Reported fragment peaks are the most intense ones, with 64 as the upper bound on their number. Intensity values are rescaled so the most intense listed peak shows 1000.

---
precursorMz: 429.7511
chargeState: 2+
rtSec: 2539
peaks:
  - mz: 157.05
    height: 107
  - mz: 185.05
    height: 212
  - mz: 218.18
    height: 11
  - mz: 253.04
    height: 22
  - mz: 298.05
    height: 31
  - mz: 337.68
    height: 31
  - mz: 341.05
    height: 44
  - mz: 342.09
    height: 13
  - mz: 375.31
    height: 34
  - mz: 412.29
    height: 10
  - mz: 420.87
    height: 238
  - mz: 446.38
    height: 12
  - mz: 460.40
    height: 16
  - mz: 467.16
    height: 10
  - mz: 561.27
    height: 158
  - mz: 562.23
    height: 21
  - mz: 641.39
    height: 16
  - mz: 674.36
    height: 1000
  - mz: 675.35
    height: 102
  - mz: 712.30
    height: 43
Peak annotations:
y2: 218.18
y5: 561.27
y6: 674.36
y6++: 337.68
b2: 185.05
b3: 298.05
b6: 641.39
b7: 712.30
a2: 157.05
precursor-H2O++: 420.87
y5 13C: 562.23
y6 13C: 675.35
Potential peptides:
  ALIDEVAK - confident, 99%
Modifications: none
Elemental formula: C38H67N9O13
Explained intensity: 92%
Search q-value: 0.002
Source protein: Endoglucanase (SAMN02745229_01123, A0A1M5WR76)
Location: 86-93
Organism: Butyrivibrio fibrisolvens
Neutral mass: 857.488 Da

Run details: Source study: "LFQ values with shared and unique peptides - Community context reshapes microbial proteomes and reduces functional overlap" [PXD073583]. The sample: medium: YCFA medium. Protein cleavage by trypsin. Fragmentation | CID. Expect fragment mass errors of up to 0.5 m/z.